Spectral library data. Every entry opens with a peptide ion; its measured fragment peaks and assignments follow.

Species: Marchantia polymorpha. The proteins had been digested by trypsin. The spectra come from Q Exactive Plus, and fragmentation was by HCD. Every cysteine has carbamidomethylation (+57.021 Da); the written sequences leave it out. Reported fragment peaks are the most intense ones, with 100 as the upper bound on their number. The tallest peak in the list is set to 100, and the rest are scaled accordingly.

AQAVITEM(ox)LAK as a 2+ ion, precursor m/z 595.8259
100.076, 7; 100.087, 7; 101.071, 11 immonium Q; 112.087, 11; 120.081, 62;
129.102, 31 y1-H2O; 130.086, 14 y1-NH3; 136.075, 20; 143.117, 13; 147.112, 24 y1;
152.070, 13; 155.081, 10; 157.133, 31; 158.092, 11; 159.076, 7;
171.112, 12; 173.128, 11; 175.118, 39; 183.076, 38 b2-NH3; 183.112, 19;
183.149, 24; 185.091, 7; 185.129, 8; 185.164, 8; 187.108, 9;
187.144, 10; 200.103, 100 b2; 200.138, 8 y2-H2O; 201.123, 12 y2-NH3; 210.025, 64;
211.144, 13; 215.137, 6; 218.149, 10 y2; 244.165, 10; 254.150, 16;
271.139, 56 b3; 299.061, 9; 299.932, 16; 325.183, 8; 343.233, 9;
355.068, 16; 357.069, 11; 358.066, 9; 360.109, 10; 370.208, 11 b4;
385.253, 12; 387.187, 6; 390.210, 8; 433.653, 7; 442.159, 7;
442.654, 10; 444.665, 9; 445.161, 11; 445.663, 14; 451.166, 8;
451.662, 15; 452.171, 9; 458.156, 10; 459.150, 10; 460.146, 9;
460.248, 11; 463.223, 12; 465.169, 6; 467.168, 8; 467.656, 7;
468.149, 13; 468.660, 14; 473.175, 16; 474.178, 20; 482.662, 10;
490.171, 14; 491.172, 20; 500.273, 7; 506.656, 7; 524.245, 17;
562.291, 10; 575.275, 7; 586.243, 20; 607.304, 8 y5; 644.356, 12 y6-CH4SO;
661.352, 8; 704.347, 24; 705.350, 27; 708.354, 31 y6; 757.441, 13 y7-CH4SO;
790.405, 11; 809.371, 9; 821.441, 39 y7; 841.373, 14; 856.503, 9;
891.425, 10; 915.491, 8; 920.511, 24 y8; 921.499, 9; 927.553, 23 y9-CH4SO;
979.476, 7; 991.549, 50 y9; 992.536, 13; 1055.508, 8; 1065.676, 6
Estimated confidence: almost certain, 99%

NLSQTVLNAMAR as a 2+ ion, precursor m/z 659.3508
101.071, 4 immonium Q; 105.066, 4; 111.504, 2; 120.081, 3; 121.175, 4;
129.102, 3; 136.075, 2; 141.103, 3; 143.117, 2; 147.112, 2;
155.117, 9; 158.092, 2 y1-NH3; 171.112, 2; 173.128, 3 int. LS-CO; 175.118, 9 y1;
181.060, 2; 183.112, 16 int. LS-H2O; 185.091, 1; 186.087, 2 int. NA; 187.108, 1;
198.058, 2; 198.087, 2 int. SQ-H2O; 199.071, 1; 200.139, 100 a2; 201.123, 4 int. LS;
211.107, 6 b2-NH3; 212.103, 2 int. QT-H2O; 215.138, 2; 216.097, 12 int. SQ; 228.134, 53 b2;
230.113, 2 int. QT; 243.133, 1; 244.092, 2; 246.155, 6 y2; 256.129, 2;
279.082, 4; 280.127, 3; 282.109, 1; 282.181, 2; 283.110, 1;
297.155, 10 b3-H2O; 298.135, 3 b3-NH3; 299.135, 6 int. SQT-H2O; 300.118, 2; 311.169, 3 int. LSQ-H2O;
314.181, 2; 315.165, 10 b3; 317.145, 6 int. SQT; 329.183, 2 int. LSQ; 332.194, 1;
339.166, 3; 376.218, 1; 377.194, 6 y3; 393.169, 1; 398.202, 4;
408.188, 1; 410.239, 1; 422.203, 1; 425.211, 3 b4-H2O; 440.207, 1;
448.232, 7 y4; 493.265, 7 y9-H2O²⁺; 509.236, 2; 511.287, 2; 521.269, 1;
526.264, 3 b5-H2O; 527.249, 2 b5-NH3; 528.269, 3; 536.782, 5 y10-H2O²⁺; 544.267, 4 b5;
545.253, 2 y5-NH3; 562.275, 24 y5; 590.300, 1; 598.315, 3; 607.319, 2;
608.307, 1; 625.329, 3 b6-H2O; 626.323, 1; 633.318, 1; 635.322, 2;
641.832, 1; 643.340, 2 b6; 650.348, 3 p-H2O²⁺; 675.358, 49 y6; 774.426, 33 y7;
821.413, 3; 857.462, 2 y8-H2O; 875.474, 56 y8; 892.457, 3; 985.522, 4 y9-H2O;
986.507, 5 y9-NH3; 1003.320, 1; 1003.532, 32 y9; 1008.527, 2; 1055.523, 2 b10-NH3;
1072.552, 7 b10; 1075.593, 1; 1077.538, 1; 1090.564, 80 y10; 1213.639, 3
Estimated confidence: almost certain, 99%

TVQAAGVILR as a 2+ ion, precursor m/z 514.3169
101.065, 2; 101.071, 28 immonium Q; 102.055, 2; 120.081, 3; 128.107, 3;
129.066, 2 int. AG; 129.102, 10; 130.086, 3; 136.075, 50; 136.086, 1;
143.117, 2; 147.113, 6; 154.097, 2; 155.081, 4; 155.118, 2;
157.133, 3; 158.092, 1 y1-NH3; 159.076, 2; 159.091, 1; 171.112, 2;
172.107, 4 int. QA-CO; 173.128, 100 a2; 175.119, 14 y1; 182.092, 2; 183.077, 2;
183.112, 1 b2-H2O; 183.149, 3; 185.128, 2; 199.181, 2; 200.103, 8 int. QA;
200.139, 2 int. VQ-CO; 201.123, 28 b2; 203.121, 1; 211.144, 8; 215.139, 2;
218.149, 2; 226.117, 2; 228.134, 7 int. VQ; 230.150, 2; 231.115, 2;
240.098, 1; 244.164, 1; 248.160, 7; 249.133, 1; 249.159, 50;
254.113, 3; 256.128, 2; 265.117, 3; 271.139, 3 int. QAA; 271.175, 3 y2-NH3;
277.154, 13; 283.138, 2; 288.202, 7 y2; 293.112, 5; 294.180, 3;
299.171, 2 int. VQA; 311.134, 6; 311.173, 2 b3-H2O; 314.692, 2; 322.174, 2;
327.165, 3; 329.181, 10 b3; 374.207, 5; 382.208, 8 b4-H2O; 384.261, 2 y3-NH3;
400.220, 4 b4; 401.286, 20 y3; 405.252, 48; 410.202, 5; 411.223, 9;
446.269, 2; 457.245, 4; 475.252, 3; 493.266, 1; 500.355, 5 y4;
503.251, 2; 504.776, 2; 505.268, 3; 523.289, 1; 524.306, 2;
557.376, 30 y5; 557.464, 1; 586.282, 2; 603.345, 1; 621.359, 29;
628.413, 34 y6; 669.359, 2; 670.383, 3; 682.420, 1 y7-NH3; 699.357, 2;
699.449, 54 y7; 699.578, 1; 714.380, 2; 732.391, 13; 750.404, 11;
798.407, 1; 809.498, 3; 810.482, 14 y8-NH3; 827.508, 68 y8; 913.460, 8
Estimated confidence: almost certain, 99%

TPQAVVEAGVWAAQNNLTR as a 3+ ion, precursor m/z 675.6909
101.071, 7 immonium Q; 102.055, 5 immonium E; 104.053, 3; 105.834, 2; 115.087, 2;
118.640, 2; 120.080, 10; 129.066, 2 int. AG; 129.102, 6; 130.065, 18;
130.086, 3; 132.080, 5; 136.075, 5; 147.112, 6; 159.081, 2;
159.091, 100 immonium W; 169.096, 2; 169.133, 2; 170.059, 2; 171.113, 4 a2;
173.128, 4; 175.118, 13 y1; 183.148, 2; 187.086, 9; 187.106, 2;
197.128, 5 int. LT-H2O; 199.180, 2; 200.103, 3 int. QA; 201.122, 5 int. VE-CO; 211.142, 2;
215.138, 5 int. LT; 226.118, 5 int. PQ; 227.174, 2; 228.134, 2 int. NL; 229.118, 2 int. VE;
230.128, 5 int. WA-CO; 249.122, 3; 257.160, 2; 258.123, 8 int. WA; 276.166, 11 y2;
277.117, 2; 278.065, 3; 297.155, 4 int. PQA; 329.160, 2 int. WAA; 364.197, 2 y6-H2O²⁺;
368.230, 2; 373.200, 3 y6²⁺; 389.250, 3 y3; 396.222, 7 int. PQAV; 398.201, 6 b4;
398.711, 4; 408.721, 2 y7²⁺; 427.222, 4; 469.280, 2; 476.755, 2;
479.260, 2 b5-H2O; 495.290, 4 int. PQAVV; 497.270, 13 b5; 503.294, 7 y4; 507.257, 2;
513.312, 3; 528.766, 6 y9-NH3²⁺; 529.258, 4; 537.280, 6 y9²⁺; 541.346, 2;
569.798, 7; 578.328, 2 b6-H2O; 596.339, 10 b6; 600.318, 2; 605.310, 2;
617.333, 23 y5; 624.332, 3 int. PQAVVE; 639.318, 2; 667.385, 2; 695.364, 3;
711.416, 2; 725.385, 7 b7; 727.399, 6; 728.361, 7 y6-NH3; 732.385, 3;
745.393, 28 y6; 756.468, 2; 778.400, 2 b8-H2O; 779.425, 2; 796.422, 6 b8;
799.398, 6 y7-NH3; 807.420, 3; 816.429, 52 y7; 818.410, 3; 835.425, 11 b9-H2O;
851.461, 3; 853.439, 25 b9; 870.438, 5 y8-NH3; 887.464, 38 y8; 924.508, 4 a10;
934.491, 5 b10-H2O; 935.481, 2 b10-NH3; 952.507, 28 b10; 1056.512, 3 y9-NH3; 1073.546, 22 y9
Estimated confidence: almost certain, 99%